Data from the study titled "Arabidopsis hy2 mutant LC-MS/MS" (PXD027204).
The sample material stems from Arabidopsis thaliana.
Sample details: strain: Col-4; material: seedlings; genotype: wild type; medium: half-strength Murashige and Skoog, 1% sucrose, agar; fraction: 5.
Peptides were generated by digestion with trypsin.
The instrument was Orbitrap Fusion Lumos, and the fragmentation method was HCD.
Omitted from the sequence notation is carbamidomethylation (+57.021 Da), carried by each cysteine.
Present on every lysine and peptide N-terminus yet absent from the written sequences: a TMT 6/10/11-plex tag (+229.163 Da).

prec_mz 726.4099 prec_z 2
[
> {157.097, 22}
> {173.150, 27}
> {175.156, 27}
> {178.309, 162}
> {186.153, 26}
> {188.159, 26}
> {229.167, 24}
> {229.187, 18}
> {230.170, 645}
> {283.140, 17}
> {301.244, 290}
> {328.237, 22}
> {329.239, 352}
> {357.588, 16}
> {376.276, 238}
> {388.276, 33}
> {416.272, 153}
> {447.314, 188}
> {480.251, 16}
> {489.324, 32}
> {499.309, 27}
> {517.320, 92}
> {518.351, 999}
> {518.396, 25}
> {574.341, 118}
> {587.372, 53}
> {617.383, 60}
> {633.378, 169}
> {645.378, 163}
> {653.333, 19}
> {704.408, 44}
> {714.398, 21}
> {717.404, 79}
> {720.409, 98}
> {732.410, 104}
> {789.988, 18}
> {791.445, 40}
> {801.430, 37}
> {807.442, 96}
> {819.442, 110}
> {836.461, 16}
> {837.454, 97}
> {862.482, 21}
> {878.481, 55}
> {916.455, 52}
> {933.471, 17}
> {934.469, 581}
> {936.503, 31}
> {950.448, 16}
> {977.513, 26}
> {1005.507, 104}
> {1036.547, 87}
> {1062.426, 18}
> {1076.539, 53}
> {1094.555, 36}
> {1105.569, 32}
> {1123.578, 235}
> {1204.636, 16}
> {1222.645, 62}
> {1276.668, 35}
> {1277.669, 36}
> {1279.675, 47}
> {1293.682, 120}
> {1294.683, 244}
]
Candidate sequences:
* VSTGASSN(deam)AAK 0.99
Monoisotopic mass: 1450.8033 Da
Error: +1.3 ppm
Explained intensity: 80%
Bond coverage: 10 of 10
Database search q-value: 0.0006
Precursor neutral mass: 1450.805 Da
Assigned peaks: 518.351 y3, 230.170 cleaved tag, 934.469 b8, 329.239 b1, 301.244 a1, 376.276 y1, 1123.578 y10, 447.314 y2, 633.378 y4, 645.378 b5, 416.272 b2, 574.341 b4, 819.442 b7, 732.410 b6, 1005.507 b9, 720.409 y5, 807.442 y6, 517.320 b3, 1036.547 y9, 717.404 parent-H2O^2+, 617.383 a5, 878.481 y7, 1076.539 b10, 916.455 b8-H2O, 791.445 a7, 801.430 b7-H2O, 388.276 a2, 1105.569 y10-H2O, 489.324 a3, 499.309 b3-H2O, 977.513 a9, 714.398 b6-H2O